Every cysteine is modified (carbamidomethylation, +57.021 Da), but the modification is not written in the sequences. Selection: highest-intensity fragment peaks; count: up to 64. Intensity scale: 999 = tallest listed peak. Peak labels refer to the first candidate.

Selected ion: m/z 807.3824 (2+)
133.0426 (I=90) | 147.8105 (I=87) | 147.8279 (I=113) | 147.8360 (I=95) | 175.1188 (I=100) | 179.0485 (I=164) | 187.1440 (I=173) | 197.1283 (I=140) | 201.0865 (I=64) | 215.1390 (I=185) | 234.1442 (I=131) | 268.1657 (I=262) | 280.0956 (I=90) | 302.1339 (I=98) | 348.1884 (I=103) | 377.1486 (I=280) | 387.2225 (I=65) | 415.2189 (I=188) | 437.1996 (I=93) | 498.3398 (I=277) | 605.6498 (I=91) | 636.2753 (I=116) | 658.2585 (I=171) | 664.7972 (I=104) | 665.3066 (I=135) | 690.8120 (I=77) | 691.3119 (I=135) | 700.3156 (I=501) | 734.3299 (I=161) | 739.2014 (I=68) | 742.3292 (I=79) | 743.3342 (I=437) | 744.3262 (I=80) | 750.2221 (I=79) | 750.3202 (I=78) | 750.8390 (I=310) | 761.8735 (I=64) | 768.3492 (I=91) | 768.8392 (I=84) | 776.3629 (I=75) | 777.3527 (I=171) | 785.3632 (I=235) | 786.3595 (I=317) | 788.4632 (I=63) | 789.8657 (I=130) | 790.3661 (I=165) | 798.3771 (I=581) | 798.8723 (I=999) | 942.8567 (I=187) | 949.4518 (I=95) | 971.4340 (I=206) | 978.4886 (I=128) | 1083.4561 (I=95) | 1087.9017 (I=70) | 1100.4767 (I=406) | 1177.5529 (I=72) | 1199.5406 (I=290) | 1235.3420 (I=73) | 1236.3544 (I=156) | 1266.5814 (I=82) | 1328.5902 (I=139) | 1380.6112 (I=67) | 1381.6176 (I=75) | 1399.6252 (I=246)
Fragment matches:
- 798.8723: prec-17^2
- 798.3771: prec-18^2
- 700.3156: y12^2
- 1100.4767: y9
- 750.8390: y13^2
- 1199.5406: y10
- 268.1657: b3-18
- 1399.6252: y12
- 415.2189: b4
- 215.1390: b2
- 187.1440: a2
- 734.3299: b13^2
- 197.1283: b2-18
- 1328.5902: y11
- 665.3066: b6
- 691.3119: y12-18^2
- 234.1442: y2
- 978.4886: b9
- 636.2753: y5
- 664.7972: y11^2
- 348.1884: y3
- 302.1339: internal TAE
- 1083.4561: y9-17
- 949.4518: y8
- 133.0426: C(cam) immonium
- 1266.5814: b11
- 742.3292: y13-17^2
- 690.8120: b12^2
- 1381.6176: y12-18
- 1380.6112: b12
- 387.2225: a4
- 201.0865: internal AE
Putative IDs: {"LTAEVENAKCQNSK with a sodium ion in place of a proton (+21.982 Da); the site is not settled": "probable"}

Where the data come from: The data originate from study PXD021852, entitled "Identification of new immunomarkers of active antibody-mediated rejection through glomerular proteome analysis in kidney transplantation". Sample species: Homo sapiens. Recorded for this sample: material: laser-microdissected glomeruli from FFPE kidney allograft biopsy. Protease: trypsin. Instrument for these spectra: Orbitrap Fusion Lumos.